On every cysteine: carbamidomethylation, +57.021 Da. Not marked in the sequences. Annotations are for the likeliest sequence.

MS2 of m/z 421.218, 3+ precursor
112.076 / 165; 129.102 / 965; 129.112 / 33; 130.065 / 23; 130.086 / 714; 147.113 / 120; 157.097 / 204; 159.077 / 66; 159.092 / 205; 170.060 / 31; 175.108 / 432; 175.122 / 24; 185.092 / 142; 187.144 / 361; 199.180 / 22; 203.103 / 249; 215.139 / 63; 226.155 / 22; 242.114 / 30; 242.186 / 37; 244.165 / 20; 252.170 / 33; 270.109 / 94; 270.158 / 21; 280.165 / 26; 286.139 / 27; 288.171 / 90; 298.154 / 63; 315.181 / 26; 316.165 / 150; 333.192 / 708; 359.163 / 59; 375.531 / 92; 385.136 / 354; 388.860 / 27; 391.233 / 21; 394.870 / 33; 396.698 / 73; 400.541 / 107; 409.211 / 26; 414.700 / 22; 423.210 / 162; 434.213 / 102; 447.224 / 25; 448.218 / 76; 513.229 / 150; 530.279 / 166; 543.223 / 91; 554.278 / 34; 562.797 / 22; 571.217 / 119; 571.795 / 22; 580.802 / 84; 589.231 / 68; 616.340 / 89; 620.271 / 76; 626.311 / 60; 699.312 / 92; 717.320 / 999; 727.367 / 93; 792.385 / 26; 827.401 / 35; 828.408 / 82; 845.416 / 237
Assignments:
147.113	y1 +K
333.192	y2 +W
448.218	y3 +D
620.271	y5 +GD
717.320	y6 +P
359.163	y6++
845.416	y7 +K
423.210	y7++
530.279	y9++ +TI
580.802	y10++ +T
203.103	b2 +TT
129.102	y1-H2O
130.086	y1-NH3
315.181	y2-H2O
316.165	y2-NH3
699.312	y6-H2O
827.401	y7-H2O
414.700	y7-NH3++
571.795	y10-H2O++
185.092	b2-H2O
286.139	b3-H2O
175.108	a2
187.144	int(TI-CO)
215.139	int(TI)
226.155	int(KP)
242.186	int(IK)
270.109	int(PGD)
385.136	int(PGDD)
571.217	int(PGDDW)
159.092	W immonium
Match: TTTIKPGDDWK
Confidence: almost certain, 99%
Mods: none; Formula: C56H88N14O19; Calculated monoisotopic mass: 1260.6350 Da; Backbone bonds with an ion: 8 of 10; Precursor neutral mass: 1260.632 Da; Order not fixed by the main ion series: T3-I4, G7-D8

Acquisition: Source organism: Homo sapiens. Fragmentation = HCD.